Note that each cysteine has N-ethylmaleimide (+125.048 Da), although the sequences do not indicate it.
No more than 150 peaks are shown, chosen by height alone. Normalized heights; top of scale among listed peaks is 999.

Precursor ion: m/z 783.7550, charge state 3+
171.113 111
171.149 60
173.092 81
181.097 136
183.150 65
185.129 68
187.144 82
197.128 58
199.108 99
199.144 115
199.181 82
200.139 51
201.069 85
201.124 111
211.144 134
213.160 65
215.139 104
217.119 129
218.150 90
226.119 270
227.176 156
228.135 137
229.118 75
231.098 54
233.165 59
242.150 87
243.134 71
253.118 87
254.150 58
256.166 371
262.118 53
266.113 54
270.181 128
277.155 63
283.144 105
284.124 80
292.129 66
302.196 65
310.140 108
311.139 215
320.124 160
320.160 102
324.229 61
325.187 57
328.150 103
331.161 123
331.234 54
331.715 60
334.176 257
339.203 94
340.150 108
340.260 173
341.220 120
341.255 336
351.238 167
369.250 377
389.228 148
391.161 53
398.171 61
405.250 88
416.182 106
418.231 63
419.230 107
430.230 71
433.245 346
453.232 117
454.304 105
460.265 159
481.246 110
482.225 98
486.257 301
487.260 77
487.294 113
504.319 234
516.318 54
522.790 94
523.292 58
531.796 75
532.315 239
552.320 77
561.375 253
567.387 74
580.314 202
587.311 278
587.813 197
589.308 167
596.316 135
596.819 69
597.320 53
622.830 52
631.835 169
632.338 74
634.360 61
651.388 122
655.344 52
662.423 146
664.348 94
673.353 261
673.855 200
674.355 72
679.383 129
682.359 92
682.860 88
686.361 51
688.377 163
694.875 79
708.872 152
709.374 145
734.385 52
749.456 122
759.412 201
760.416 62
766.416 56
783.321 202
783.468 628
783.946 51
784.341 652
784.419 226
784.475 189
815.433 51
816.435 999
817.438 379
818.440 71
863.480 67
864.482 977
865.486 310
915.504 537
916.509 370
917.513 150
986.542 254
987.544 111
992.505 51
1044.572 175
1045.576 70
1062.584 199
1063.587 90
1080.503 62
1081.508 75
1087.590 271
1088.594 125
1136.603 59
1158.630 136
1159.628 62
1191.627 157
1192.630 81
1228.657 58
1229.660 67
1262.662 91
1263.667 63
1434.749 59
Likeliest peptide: R[+10.0083]LAPITSDPTEATAVGAVEASFK[+8.0142]
Est. probability: 0.99
Modified residues: a heavy SILAC label on R1 and a heavy SILAC label on K23
Molecular formula: C90[13C]12H167N21[15N]6O35
Precursor mass error: +3.8 ppm
Fragment matches: 302.196 y2, 389.228 y3, 460.265 y4, 589.308 y5, 688.377 y6, 759.412 y7, 816.435 y8, 915.504 y9, 986.542 y10, 1087.590 y11, 1158.630 y12, 351.238 b3, 561.375 b5, 662.423 b6, 331.715 b6(2+), 749.456 b7, 864.482 b8, 1062.584 b10, 531.796 b10(2+), 1191.627 b11, 596.316 b11(2+), 1262.662 b12, 631.835 b12(2+), 682.359 b13(2+), 1434.749 b14, 734.385 y15-18(2+), 1044.572 b10-18, 522.790 b10-18(2+), 587.311 b11-18(2+), 622.830 b12-18(2+), 673.353 b13-18(2+), 708.872 b14-18(2+), 171.113 internal AV, 173.092 internal AT, 181.097 internal PT-18, 183.150 internal PI-28, 185.129 internal LA, 187.144 internal IT-28, 197.128 internal IT-18, 199.108 internal PT, 201.124 internal VE-28, 211.144 internal PI, 215.139 internal IT, 228.135 internal AVG, 229.118 internal VE, 231.098 internal TE, 310.140 internal PTE-18, 328.150 internal PTE, 523.292 b10-18(2+)+i, 587.813 b11-18(2+)+i, 596.819 b11(2+)+i, 597.320 b11(2+)+2i, 632.338 b12(2+)+i, 673.855 b13-18(2+)+i, 674.355 b13-18(2+)+2i, 682.860 b13(2+)+i, 709.374 b14-18(2+)+i, 760.416 y7+i, 817.438 y8+i, 818.440 y8+2i, 865.486 b8+i, 916.509 y9+i, 917.513 y9+2i, 987.544 y10+i, 1045.576 b10-18+i, 1063.587 b10+i, 1088.594 y11+i, 1159.628 y12+i, 1192.630 b11+i, 1263.667 b12+i

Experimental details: The protease here was trypsin. The instrument was Q Exactive HF, and the fragmentation method was HCD.